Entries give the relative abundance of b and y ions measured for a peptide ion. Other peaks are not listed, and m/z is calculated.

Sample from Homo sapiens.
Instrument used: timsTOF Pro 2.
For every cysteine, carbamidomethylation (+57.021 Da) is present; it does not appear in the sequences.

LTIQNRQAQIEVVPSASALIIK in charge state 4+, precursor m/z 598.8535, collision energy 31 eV
```
> 147.113 → 4 <y1>
> 260.197 → 25 <y2>
> 373.281 → 43 <y3>
> 450.282 → 71 <y9 2+>
> 456.282 → 34 <b4>
> 463.264 → 75 <b8 2+>
> 486.365 → 24 <y4>
> 499.816 → 55 <y10 2+>
> 527.294 → 90 <b9 2+>
> 557.402 → 39 <y5>
> 570.325 → 39 <b5>
> 583.836 → 43 <b10 2+>
> 644.434 → 55 <y6>
> 648.357 → 93 <b11 2+>
> 697.891 → 100 <b12 2+>
> 715.471 → 50 <y7>
> 726.426 → 47 <b6>
> 802.503 → 67 <y8>
> 839.468 → 47 <b15 2+>
> 854.484 → 20 <b7>
> 899.556 → 96 <y9>
> 925.521 → 46 <b8>
> 998.624 → 9 <y10>
> 1010.563 → 16 <b19 2+>
> 1053.580 → 34 <b9>
> 1097.693 → 27 <y11>
> 1295.707 → 22 <b11>
> 1493.844 → 41 <b13>
```

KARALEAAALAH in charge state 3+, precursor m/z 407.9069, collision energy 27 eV
```
> 200.139 → 18 <b2>
> 227.114 → 49 <y2>
> 340.198 → 48 <y3>
> 411.235 → 37 <y4>
> 441.761 → 49 <b9 2+>
> 482.272 → 53 <y5>
> 547.309 → 100 <y11 2+>
> 553.309 → 42 <y6>
> 669.404 → 64 <b6>
> 740.441 → 34 <b7>
> 795.436 → 49 <y8>
> 811.478 → 70 <b8>
> 866.473 → 58 <y9>
> 882.516 → 27 <b9>
```

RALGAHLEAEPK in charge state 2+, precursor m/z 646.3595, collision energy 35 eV
```
> 244.166 → 43 <y2>
> 373.208 → 20 <y3>
> 444.245 → 30 <y4>
> 469.288 → 30 <b5>
> 573.288 → 30 <y5>
> 606.347 → 39 <b6>
> 686.372 → 32 <y6>
> 719.431 → 32 <b7>
> 823.431 → 22 <y7>
> 848.474 → 51 <b8>
> 894.468 → 25 <y8>
> 919.511 → 37 <b9>
> 951.489 → 22 <y9>
> 1048.553 → 100 <b10>
```

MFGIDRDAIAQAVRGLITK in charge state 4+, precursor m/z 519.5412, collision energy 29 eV
```
> 248.160 → 100 <y2>
> 474.329 → 49 <y4>
> 528.830 → 54 <y10 2+>
> 531.350 → 18 <y5>
> 786.520 → 37 <y7>
> 857.557 → 72 <y8>
> 870.510 → 39 <y16 2+>
> 899.021 → 81 <y17 2+>
> 906.414 → 58 <b8>
> 1019.498 → 51 <b9>
```

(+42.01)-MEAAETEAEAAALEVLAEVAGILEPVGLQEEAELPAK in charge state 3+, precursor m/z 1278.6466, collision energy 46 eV
```
> 303.101 → 81 <b2>
> 315.203 → 100 <y3>
> 374.138 → 33 <b3>
> 428.287 → 76 <y4>
> 445.175 → 71 <b4>
> 557.329 → 55 <y5>
> 574.218 → 37 <b5>
> 628.366 → 18 <y6>
> 675.265 → 74 <b6>
> 690.872 → 41 <y13 2+>
> 755.393 → 74 <y14 2+>
> 757.409 → 29 <y7>
> 804.308 → 83 <b7>
> 811.935 → 69 <y15 2+>
> 868.477 → 37 <y16 2+>
> 875.345 → 28 <b8>
> 886.452 → 55 <y8>
> 896.988 → 29 <y17 2+>
> 932.507 → 71 <y18 2+>
> 982.041 → 38 <y19 2+>
> 1004.388 → 43 <b9>
> 1014.510 → 20 <y9>
> 1075.425 → 62 <b10>
> 1138.623 → 48 <y22 2+>
> 1146.462 → 54 <b11>
> 1184.616 → 31 <y11>
> 1188.157 → 65 <y23 2+>
> 1217.499 → 43 <b12>
> 1252.678 → 7 <y24 2+>
> 1309.220 → 29 <y25 2+>
> 1330.583 → 34 <b13>
> 1344.739 → 80 <y26 2+>
> 1380.737 → 65 <y13>
> 1415.776 → 54 <y28 2+>
> 1459.626 → 20 <b14>
> 1480.297 → 56 <y29 2+>
> 1509.780 → 83 <y14>
> 1515.816 → 47 <y30 2+>
> 1558.694 → 26 <b15>
> 1580.337 → 43 <y31 2+>
> 1622.864 → 41 <y15>
```

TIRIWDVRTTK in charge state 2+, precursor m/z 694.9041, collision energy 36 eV
```
> 371.240 → 50 <b3>
> 604.378 → 100 <y5>
> 670.404 → 7 <b5>
> 785.430 → 89 <b6>
> 905.484 → 74 <y7>
> 1018.568 → 41 <y8>
> 1040.600 → 41 <b8>
```

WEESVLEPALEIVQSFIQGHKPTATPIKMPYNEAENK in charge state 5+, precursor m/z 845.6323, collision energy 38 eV
```
> 261.156 → 99 <y2>
> 316.129 → 72 <b2>
> 445.172 → 71 <b3>
> 461.235 → 50 <y4>
> 482.722 → 79 <y8 2+>
> 532.204 → 52 <b4>
> 548.242 → 100 <y9 2+>
> 631.272 → 62 <b5>
> 704.321 → 45 <y6>
> 717.358 → 46 <y12 2+>
> 744.356 → 61 <b6>
> 867.384 → 35 <y7>
> 873.399 → 94 <b7>
> 902.451 → 69 <y16 2+>
> 964.437 → 69 <y8>
> 1041.489 → 26 <b9>
> 1095.478 → 7 <y9>
> 1127.568 → 90 <y20 2+>
> 1154.573 → 36 <b10>
> 1184.110 → 88 <y21 2+>
> 1223.573 → 32 <y10>
> 1283.615 → 46 <b11>
> 1345.695 → 53 <b24 2+>
> 1396.699 → 18 <b12>
```

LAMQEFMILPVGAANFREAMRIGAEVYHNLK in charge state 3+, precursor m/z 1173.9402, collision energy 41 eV
```
> 573.270 → 4 <b5>
> 851.379 → 2 <b7>
> 1077.547 → 3 <b9>
> 1173.610 → 6 <y21 2+>
> 1174.600 → 100 <b10>
> 1222.137 → 4 <y22 2+>
> 1245.645 → 6 <b22 2+>
> 1278.679 → 3 <y23 2+>
> 1335.221 → 5 <y24 2+>
```

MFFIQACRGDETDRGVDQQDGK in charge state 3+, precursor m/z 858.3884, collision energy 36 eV
```
> 319.161 → 63 <y3>
> 426.185 → 51 <b3>
> 539.269 → 37 <b4>
> 559.265 → 100 <y10 2+>
> 575.278 → 60 <y5>
> 609.789 → 57 <y11 2+>
> 674.310 → 54 <y12 2+>
> 999.943 → 40 <b17 2+>
> 1017.948 → 36 <y18 2+>
> 1128.002 → 39 <b19 2+>
> 1185.516 → 24 <b20 2+>
> 1221.559 → 37 <y21 2+>
> 1226.545 → 77 <b10>
```

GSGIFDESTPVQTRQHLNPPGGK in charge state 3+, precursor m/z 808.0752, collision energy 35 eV
```
> 315.166 → 52 <b4>
> 455.261 → 41 <y5>
> 462.235 → 42 <b5>
> 569.304 → 31 <y6>
> 577.262 → 26 <b6>
> 666.860 → 51 <y12 2+>
> 682.388 → 5 <y7>
> 706.304 → 35 <b7>
> 764.921 → 66 <y14 2+>
> 793.336 → 23 <b8>
> 802.389 → 10 <b15 2+>
> 815.445 → 81 <y15 2+>
> 819.447 → 25 <y8>
> 858.961 → 46 <y16 2+>
> 894.384 → 18 <b9>
> 923.482 → 32 <y17 2+>
> 980.995 → 74 <y18 2+>
> 984.482 → 27 <b18 2+>
> 1054.530 → 100 <y19 2+>
> 1090.505 → 40 <b11>
> 1139.582 → 41 <y21 2+>
```

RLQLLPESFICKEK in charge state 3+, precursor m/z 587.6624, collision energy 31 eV
```
> 312.713 → 45 <b5 2+>
> 339.186 → 46 <y5 2+>
> 361.240 → 35 <b6 2+>
> 398.251 → 53 <b3>
> 404.250 → 33 <y3>
> 425.761 → 51 <b7 2+>
> 456.236 → 24 <y7 2+>
> 511.335 → 68 <b4>
> 564.281 → 46 <y4>
> 569.284 → 100 <y9 2+>
> 624.419 → 41 <b5>
> 677.365 → 28 <y5>
> 679.368 → 19 <b11 2+>
> 682.368 → 43 <y11 2+>
> 746.397 → 40 <y12 2+>
> 824.433 → 34 <y6>
> 850.515 → 26 <b7>
> 911.466 → 14 <y7>
> 937.547 → 19 <b8>
> 1040.508 → 23 <y8>
> 1137.561 → 42 <y9>
> 1197.699 → 17 <b10>
```